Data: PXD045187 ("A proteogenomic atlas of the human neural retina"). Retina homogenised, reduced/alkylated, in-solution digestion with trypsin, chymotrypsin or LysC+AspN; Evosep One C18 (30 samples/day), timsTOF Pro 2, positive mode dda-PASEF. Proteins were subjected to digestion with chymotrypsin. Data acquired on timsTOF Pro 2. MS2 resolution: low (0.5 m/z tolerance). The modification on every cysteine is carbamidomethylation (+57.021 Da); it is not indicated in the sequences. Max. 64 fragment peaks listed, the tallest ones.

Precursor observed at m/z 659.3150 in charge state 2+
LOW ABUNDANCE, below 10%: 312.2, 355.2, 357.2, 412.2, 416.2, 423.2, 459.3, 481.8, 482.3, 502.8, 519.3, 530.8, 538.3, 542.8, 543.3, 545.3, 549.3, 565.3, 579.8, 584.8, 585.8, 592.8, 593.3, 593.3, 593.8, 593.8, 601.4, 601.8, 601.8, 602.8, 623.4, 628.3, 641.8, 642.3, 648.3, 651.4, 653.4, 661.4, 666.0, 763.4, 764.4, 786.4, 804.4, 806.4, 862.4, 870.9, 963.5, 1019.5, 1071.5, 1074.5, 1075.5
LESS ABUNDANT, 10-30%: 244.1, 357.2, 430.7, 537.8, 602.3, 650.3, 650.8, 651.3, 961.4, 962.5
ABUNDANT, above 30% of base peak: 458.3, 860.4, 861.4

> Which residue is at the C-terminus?
R (arginine).

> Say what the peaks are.
519.3 y4 | 648.3 y5 +E | 763.4 y6 +D | 860.4 y7 +P | 430.7 y7 2+ | 961.4 y8 +T | 1074.5 y9 +L | 537.8 y9 2+ | 601.8 y10 2+ +Q | 244.1 b2 +DQ | 357.2 b3 +L | 458.3 b4 +T | 538.3 b5-NH3 | 642.3 a6 | 650.3 precursor-H2O 2+ | 459.3 b4 M+1 | 861.4 y7 M+1 | 962.5 y8 M+1

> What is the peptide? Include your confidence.
DQLTPDESKER
Confidence: 0.99

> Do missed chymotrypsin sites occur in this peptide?
1; cleavage was missed after L3.

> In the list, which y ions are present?
y4, y5, y6, y7, y8, y9 and y10.